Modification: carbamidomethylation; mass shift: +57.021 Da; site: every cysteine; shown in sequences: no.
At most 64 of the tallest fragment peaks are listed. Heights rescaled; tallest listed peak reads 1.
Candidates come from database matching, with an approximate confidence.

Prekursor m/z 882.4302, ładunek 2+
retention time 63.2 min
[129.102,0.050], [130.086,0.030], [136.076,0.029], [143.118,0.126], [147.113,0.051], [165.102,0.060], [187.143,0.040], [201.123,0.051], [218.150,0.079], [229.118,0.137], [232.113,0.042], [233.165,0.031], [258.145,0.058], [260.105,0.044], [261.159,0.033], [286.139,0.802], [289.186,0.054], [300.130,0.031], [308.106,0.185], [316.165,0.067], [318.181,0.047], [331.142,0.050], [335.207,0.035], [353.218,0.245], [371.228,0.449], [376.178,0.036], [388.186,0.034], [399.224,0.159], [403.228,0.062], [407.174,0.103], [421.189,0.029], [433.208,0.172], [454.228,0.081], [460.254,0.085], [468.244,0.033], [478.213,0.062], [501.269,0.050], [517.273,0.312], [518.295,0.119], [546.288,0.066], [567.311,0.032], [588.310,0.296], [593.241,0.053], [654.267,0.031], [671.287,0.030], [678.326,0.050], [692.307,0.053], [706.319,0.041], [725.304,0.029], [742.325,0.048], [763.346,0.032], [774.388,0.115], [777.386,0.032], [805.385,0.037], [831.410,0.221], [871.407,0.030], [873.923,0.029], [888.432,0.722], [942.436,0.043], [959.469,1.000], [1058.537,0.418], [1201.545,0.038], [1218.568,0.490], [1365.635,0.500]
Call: LDGIFCVAGGWAGGNAAK
Chance of being right: 0.99
Mods: only the fixed ones | Formula: C78H118N22O23S | Monoisotopic mass: 1762.8461 Da | Error: -0.1 ppm | Bonds covered: 16 of 17 | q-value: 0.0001 | Precursor neutral mass: 1762.846 Da
Fragment annotation: 147.113 y1, 218.150 y2, 289.186 y3, 403.228 y4, 460.254 y5, 517.273 y6, 588.310 y7, 774.388 y8, 831.410 y9, 888.432 y10, 959.469 y11, 1058.537 y12, 1218.568 y13, 1365.635 y14, 229.118 b2, 286.139 b3, 399.224 b4, 546.288 b5, 706.319 b6, 805.385 b7, 129.102 y1-H2O, 130.086 y1-NH3, 871.407 y10-NH3, 942.436 y11-NH3, 1201.545 y13-NH3, 201.123 a2, 258.145 a3, 371.228 a4, 518.295 a5, 678.326 a6, 873.923 prec-NH3^2, 232.113 internal CV-CO, 233.165 internal IF-CO, 260.105 internal CV, 261.159 internal IF, 300.130 internal AGGN, 308.106 internal FC, 318.181 internal GIF, 331.142 internal CVA, 407.174 internal FCV, 421.189 internal IFC, 433.208 internal DGIF, 478.213 internal GIFC

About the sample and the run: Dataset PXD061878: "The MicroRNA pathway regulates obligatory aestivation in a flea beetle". The biological source of the sample is Psylliodes chrysocephalus. Digestion protease: trypsin. Run on Q Exactive, fragmented with HCD.